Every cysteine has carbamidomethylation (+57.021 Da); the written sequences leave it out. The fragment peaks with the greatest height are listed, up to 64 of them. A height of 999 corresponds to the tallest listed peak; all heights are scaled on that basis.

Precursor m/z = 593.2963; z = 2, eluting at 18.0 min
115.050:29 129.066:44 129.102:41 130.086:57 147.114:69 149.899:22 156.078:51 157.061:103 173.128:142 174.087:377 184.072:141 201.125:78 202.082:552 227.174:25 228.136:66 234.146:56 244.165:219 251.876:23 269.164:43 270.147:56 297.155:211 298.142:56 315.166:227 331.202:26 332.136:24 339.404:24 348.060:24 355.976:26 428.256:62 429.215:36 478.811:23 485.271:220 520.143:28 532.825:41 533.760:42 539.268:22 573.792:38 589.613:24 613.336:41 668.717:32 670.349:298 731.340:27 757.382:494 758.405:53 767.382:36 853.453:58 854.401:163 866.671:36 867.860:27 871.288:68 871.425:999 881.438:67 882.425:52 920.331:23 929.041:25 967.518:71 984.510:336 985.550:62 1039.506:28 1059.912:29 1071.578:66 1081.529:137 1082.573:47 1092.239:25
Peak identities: y1-H2O = 129.102 | y1-NH3 = 130.086 | y1 = 147.114 | int(SL-CO) = 173.128 | a2 = 174.087 | b2-H2O = 184.072 | int(SL) = 201.125 | b2 = 202.082 | int(LN) = 228.136 | y2 = 244.165 | b3-H2O = 297.155 | b3-NH3 = 298.142 | b3 = 315.166 | y3 = 331.202 | y4 = 428.256 | b4 = 429.215 | y5 = 485.271 | y6 = 613.336 | y7 = 670.349 | y8 = 757.382 | y9-NH3 = 854.401 | y9 = 871.425 | y10 = 984.510
Best hit: NSLNSGQGPSPK, probability 99%
PTMs: none
Elemental formula: C48H80N16O19
Calculated mass: 1184.5786 Da
Error: -0.4 ppm
From protein: Coagulation factor VIII (F8, P00451)
Taxon: Homo sapiens
Neutral mass: 1184.578 Da
Residues the ladder does not order: N1-S2

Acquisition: The sample material stems from Homo sapiens. Peptides were produced with trypsin as the protease. Fragment ions were generated by HCD.